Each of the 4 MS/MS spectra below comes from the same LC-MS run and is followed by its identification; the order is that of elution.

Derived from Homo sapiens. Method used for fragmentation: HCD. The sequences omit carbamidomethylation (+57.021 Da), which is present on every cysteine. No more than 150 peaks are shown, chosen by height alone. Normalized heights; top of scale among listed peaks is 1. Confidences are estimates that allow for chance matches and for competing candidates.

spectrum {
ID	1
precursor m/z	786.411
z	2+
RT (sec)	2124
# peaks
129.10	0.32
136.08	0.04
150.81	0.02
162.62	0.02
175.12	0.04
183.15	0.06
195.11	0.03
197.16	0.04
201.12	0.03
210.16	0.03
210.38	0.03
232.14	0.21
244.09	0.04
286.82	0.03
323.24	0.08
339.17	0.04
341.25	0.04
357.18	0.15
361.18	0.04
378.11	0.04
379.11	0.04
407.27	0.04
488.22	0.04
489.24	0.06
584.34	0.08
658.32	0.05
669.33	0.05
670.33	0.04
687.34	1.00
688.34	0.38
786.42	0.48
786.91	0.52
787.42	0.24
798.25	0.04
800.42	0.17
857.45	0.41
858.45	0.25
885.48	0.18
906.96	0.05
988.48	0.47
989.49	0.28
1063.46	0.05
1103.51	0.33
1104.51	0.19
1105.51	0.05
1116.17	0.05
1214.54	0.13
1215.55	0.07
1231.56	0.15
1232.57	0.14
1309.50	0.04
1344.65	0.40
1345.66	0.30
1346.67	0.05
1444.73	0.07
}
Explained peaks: 175.12 (y1) | 232.14 (y2) | 361.18 (y3) | 489.24 (y5) | 687.34 (y7) | 800.42 (y8) | 857.45 (y9) | 988.48 (y10) | 1103.51 (y11) | 1231.56 (y12) | 1344.65 (y13) | 341.25 (b3) | 584.34 (b5) | 885.48 (b8) | 669.33 (y7-H2O) | 1214.54 (y12-NH3) | 210.16 (b2-H2O) | 323.24 (b3-H2O) | 244.09 (internal-QD) | 357.18 (internal-LQD) | 488.22 (internal-LQDM) | 670.33 (y7-H2O+i) | 688.34 (y7+i) | 858.45 (y9+i) | 989.49 (y10+i) | 1104.51 (y11+i) | 1105.51 (y11+2i) | 1215.55 (y12-NH3+i) | 1232.57 (y12+i) | 1345.66 (y13+i) | 1346.67 (y13+2i)
Possible peptides:
#1 KVLQDMGLPTGAEGR, 99%

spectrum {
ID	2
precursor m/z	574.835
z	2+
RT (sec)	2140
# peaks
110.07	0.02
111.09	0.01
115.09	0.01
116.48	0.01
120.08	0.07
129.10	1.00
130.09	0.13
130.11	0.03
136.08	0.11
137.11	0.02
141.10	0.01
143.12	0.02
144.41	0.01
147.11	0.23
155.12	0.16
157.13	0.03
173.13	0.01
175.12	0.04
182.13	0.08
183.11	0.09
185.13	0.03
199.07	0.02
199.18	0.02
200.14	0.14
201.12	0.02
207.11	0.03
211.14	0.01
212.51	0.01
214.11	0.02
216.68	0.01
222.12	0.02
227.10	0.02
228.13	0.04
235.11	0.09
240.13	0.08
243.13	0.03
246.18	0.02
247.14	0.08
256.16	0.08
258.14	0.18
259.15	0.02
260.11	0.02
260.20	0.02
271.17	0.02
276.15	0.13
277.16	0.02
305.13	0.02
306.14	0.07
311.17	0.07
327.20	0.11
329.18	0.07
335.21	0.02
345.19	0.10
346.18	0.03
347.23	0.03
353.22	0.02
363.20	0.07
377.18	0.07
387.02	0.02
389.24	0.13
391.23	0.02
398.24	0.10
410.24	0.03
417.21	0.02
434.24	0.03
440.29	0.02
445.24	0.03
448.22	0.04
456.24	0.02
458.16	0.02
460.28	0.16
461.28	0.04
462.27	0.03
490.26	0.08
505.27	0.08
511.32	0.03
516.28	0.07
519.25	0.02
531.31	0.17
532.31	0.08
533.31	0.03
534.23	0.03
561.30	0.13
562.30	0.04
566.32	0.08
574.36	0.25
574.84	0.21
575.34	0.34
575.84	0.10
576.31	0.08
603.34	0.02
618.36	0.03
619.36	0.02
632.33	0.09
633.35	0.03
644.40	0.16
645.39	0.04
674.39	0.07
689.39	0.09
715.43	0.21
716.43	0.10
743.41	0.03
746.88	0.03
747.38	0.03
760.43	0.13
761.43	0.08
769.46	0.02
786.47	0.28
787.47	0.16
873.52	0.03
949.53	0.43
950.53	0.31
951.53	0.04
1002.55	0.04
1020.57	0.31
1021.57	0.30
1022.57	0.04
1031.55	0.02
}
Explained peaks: 147.11 (y1) | 276.15 (y2) | 389.24 (y3) | 460.28 (y4) | 531.31 (y5) | 644.40 (y6) | 715.43 (y7) | 786.47 (y8) | 949.53 (y9) | 1020.57 (y10) | 200.14 (b2) | 363.20 (b3) | 434.24 (b4) | 505.27 (b5) | 618.36 (b6) | 689.39 (b7) | 760.43 (b8) | 873.52 (b9) | 129.10 (y1-H2O) | 130.09 (y1-NH3) | 258.14 (y2-H2O) | 182.13 (b2-H2O) | 183.11 (b2-NH3) | 345.19 (b3-H2O) | 346.18 (b3-NH3) | 417.21 (b4-NH3) | 743.41 (b8-NH3) | 335.21 (a3) | 566.32 (p-NH3²⁺) | 574.84 (p²⁺) | 157.13 (internal-AL-CO) | 185.13 (internal-AL) | 207.11 (internal-AY-CO) | 235.11 (internal-AY) | 243.13 (internal-LE) | 256.16 (internal-AAL) | 306.14 (internal-AYA) | 327.20 (internal-AALA) | 377.18 (internal-AYAA) | 136.08 (imm Y) | 130.11 (y1-H2O+i) | 259.15 (y2-H2O+i) | 277.16 (y2+i) | 461.28 (y4+i) | 532.31 (y5+i) | 645.39 (y6+i) | 787.47 (y8+i) | 950.53 (y9+i) | 951.53 (y9+2i) | 1021.57 (y10+i) | 1022.57 (y10+2i)
Possible peptides:
#1 KAYAALAALEK, 99%

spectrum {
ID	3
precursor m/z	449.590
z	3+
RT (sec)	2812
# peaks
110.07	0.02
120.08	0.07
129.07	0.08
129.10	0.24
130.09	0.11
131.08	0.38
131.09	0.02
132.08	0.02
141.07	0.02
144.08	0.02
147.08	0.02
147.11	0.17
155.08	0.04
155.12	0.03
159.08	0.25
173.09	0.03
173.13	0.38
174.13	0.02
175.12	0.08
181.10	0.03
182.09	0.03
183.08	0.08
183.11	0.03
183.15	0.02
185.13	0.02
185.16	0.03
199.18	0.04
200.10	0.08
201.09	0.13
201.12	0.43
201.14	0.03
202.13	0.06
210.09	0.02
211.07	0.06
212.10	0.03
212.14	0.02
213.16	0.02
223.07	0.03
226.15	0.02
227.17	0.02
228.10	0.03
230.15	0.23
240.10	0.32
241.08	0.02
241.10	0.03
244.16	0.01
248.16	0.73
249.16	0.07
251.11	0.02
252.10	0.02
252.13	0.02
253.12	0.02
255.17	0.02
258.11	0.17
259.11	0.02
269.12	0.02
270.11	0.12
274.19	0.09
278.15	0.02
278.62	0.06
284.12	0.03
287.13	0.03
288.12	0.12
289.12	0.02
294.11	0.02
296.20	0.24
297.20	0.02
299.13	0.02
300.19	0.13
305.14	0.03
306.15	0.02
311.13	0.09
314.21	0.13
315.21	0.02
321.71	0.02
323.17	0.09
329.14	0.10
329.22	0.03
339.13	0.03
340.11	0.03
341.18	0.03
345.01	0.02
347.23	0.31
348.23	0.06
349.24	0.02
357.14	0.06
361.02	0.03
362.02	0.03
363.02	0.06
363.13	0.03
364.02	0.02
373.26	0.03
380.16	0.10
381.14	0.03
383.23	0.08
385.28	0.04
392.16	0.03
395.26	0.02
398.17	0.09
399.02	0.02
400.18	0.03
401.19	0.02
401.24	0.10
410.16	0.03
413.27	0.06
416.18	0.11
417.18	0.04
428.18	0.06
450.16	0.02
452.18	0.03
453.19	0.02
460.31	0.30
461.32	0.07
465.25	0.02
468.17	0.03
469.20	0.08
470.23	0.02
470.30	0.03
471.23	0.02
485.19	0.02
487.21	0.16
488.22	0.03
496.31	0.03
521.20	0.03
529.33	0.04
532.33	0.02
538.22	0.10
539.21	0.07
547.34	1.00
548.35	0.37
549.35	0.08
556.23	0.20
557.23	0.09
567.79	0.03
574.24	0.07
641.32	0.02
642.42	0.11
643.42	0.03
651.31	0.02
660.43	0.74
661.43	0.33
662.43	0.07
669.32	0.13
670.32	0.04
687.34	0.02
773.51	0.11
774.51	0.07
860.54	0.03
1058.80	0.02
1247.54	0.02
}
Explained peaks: 147.11 (y1) | 248.16 (y2) | 347.23 (y3) | 460.31 (y4) | 547.34 (y5) | 660.43 (y6) | 773.51 (y7) | 860.54 (y8) | 159.08 (b2) | 288.12 (b3) | 416.18 (b4) | 487.21 (b5) | 574.24 (b6) | 687.34 (b7) | 129.10 (y1-H2O) | 130.09 (y1-NH3) | 230.15 (y2-H2O) | 329.22 (y3-H2O) | 529.33 (y5-H2O) | 642.42 (y6-H2O) | 321.71 (y6-H2O²⁺) | 141.07 (b2-H2O) | 270.11 (b3-H2O) | 398.17 (b4-H2O) | 469.20 (b5-H2O) | 556.23 (b6-H2O) | 669.32 (b7-H2O) | 131.08 (a2) | 173.09 (internal-AE-CO) | 173.13 (internal-SI-CO) | 183.08 (internal-AE-H2O) | 183.11 (internal-SI-H2O) | 185.16 (internal-LV-CO) | 199.18 (internal-IL-CO) | 200.10 (internal-QA) | 201.09 (internal-AE) | 201.12 (internal-SI) | 213.16 (internal-LV) | 227.17 (internal-IL) | 240.10 (internal-EQ-H2O) | 258.11 (internal-EQ) | 269.12 (internal-QAS-H2O) | 287.13 (internal-QAS) | 296.20 (internal-SIL-H2O) | 300.19 (internal-SLV) | 311.13 (internal-AEQ-H2O) | 314.21 (internal-SIL) | 329.14 (internal-AEQ) | 400.18 (internal-AEQA) | 401.24 (internal-SILS) | 413.27 (internal-LSLV) | 131.09 (y1-NH3+i) | 132.08 (a2+i) | 174.13 (internal-SI-CO+i) | 202.13 (internal-SI+i) | 241.10 (internal-EQ-H2O+i) | 249.16 (y2+i) | 259.11 (internal-EQ+i) | 289.12 (b3+i) | 297.20 (internal-SIL-H2O+i) | 315.21 (internal-SIL+i) | 348.23 (y3+i) | 417.18 (b4+i) | 461.32 (y4+i) | 488.22 (b5+i) | 548.35 (y5+i) | 549.35 (y5+2i) | 557.23 (b6-H2O+i) | 643.42 (y6-H2O+i) | 661.43 (y6+i) | 662.43 (y6+2i) | 670.32 (b7-H2O+i) | 774.51 (y7+i)
Possible peptides:
#1 SAEQASILSLVTK, 90%

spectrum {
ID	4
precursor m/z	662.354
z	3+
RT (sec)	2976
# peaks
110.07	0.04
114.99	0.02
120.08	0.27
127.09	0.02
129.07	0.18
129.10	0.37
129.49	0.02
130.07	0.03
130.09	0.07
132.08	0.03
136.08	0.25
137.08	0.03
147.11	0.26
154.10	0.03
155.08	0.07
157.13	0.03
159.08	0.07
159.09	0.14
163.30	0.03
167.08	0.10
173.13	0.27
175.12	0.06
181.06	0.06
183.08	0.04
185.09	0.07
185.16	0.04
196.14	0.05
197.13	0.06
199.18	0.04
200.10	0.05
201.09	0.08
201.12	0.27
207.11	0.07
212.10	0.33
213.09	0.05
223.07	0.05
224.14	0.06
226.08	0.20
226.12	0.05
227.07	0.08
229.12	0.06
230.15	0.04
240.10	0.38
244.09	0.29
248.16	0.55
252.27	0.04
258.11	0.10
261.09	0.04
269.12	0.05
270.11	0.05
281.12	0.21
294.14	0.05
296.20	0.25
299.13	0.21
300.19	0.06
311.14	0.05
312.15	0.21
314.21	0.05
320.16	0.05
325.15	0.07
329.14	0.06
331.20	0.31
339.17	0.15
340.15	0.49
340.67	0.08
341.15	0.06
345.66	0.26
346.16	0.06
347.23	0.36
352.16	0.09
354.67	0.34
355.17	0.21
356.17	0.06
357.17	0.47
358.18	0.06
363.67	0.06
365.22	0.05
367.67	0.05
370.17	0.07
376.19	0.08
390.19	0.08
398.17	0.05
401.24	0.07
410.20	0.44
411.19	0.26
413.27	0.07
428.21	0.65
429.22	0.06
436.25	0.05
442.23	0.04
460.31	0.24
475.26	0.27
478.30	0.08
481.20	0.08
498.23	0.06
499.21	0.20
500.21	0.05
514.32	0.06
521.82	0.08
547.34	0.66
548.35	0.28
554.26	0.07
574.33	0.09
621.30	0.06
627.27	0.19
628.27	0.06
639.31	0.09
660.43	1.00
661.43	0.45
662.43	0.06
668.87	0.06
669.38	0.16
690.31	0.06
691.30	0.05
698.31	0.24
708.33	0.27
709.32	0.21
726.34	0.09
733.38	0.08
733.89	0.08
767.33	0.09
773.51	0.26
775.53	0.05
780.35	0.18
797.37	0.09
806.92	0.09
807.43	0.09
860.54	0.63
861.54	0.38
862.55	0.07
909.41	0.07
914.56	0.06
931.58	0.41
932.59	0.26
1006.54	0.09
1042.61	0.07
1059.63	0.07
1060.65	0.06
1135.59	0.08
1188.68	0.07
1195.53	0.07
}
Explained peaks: 147.11 (y1) | 248.16 (y2) | 347.23 (y3) | 460.31 (y4) | 547.34 (y5) | 660.43 (y6) | 773.51 (y7) | 860.54 (y8) | 931.58 (y9) | 1059.63 (y10) | 1188.68 (y11) | 244.09 (b2) | 357.17 (b3) | 428.21 (b4) | 639.31 (b6) | 726.34 (b7) | 797.37 (b8) | 129.10 (y1-H2O) | 130.09 (y1-NH3) | 230.15 (y2-H2O) | 1042.61 (y10-NH3) | 226.08 (b2-H2O) | 227.07 (b2-NH3) | 339.17 (b3-H2O) | 340.15 (b3-NH3) | 410.20 (b4-H2O) | 621.30 (b6-H2O) | 708.33 (b7-H2O) | 780.35 (b8-NH3) | 1195.53 (b12-NH3) | 159.08 (internal-SA) | 173.13 (internal-SI-CO) | 183.08 (internal-AE-H2O) | 200.10 (internal-QA) | 201.09 (internal-AE) | 201.12 (internal-SI) | 212.10 (internal-PN) | 229.12 (internal-DL) | 240.10 (internal-EQ-H2O) | 258.11 (internal-EQ) | 281.12 (internal-PNS-H2O) | 296.20 (internal-SIL-H2O) | 299.13 (internal-PNS) | 300.19 (internal-SLV) | 311.14 (internal-AEQ-H2O) | 314.21 (internal-SIL) | 329.14 (internal-AEQ) | 370.17 (internal-APNS) | 401.24 (internal-SILS) | 413.27 (internal-LSLV) | 499.21 (internal-PNSAE) | 627.27 (internal-PNSAEQ) | 341.15 (b3-NH3+i) | 358.18 (b3+i) | 429.22 (b4+i) | 500.21 (internal-PNSAE+i) | 548.35 (y5+i) | 628.27 (internal-PNSAEQ+i) | 661.43 (y6+i) | 662.43 (y6+2i) | 861.54 (y8+i) | 862.55 (y8+2i) | 932.59 (y9+i)
Possible peptides:
#1 QDLAPNSAEQASILSLVTK, 99%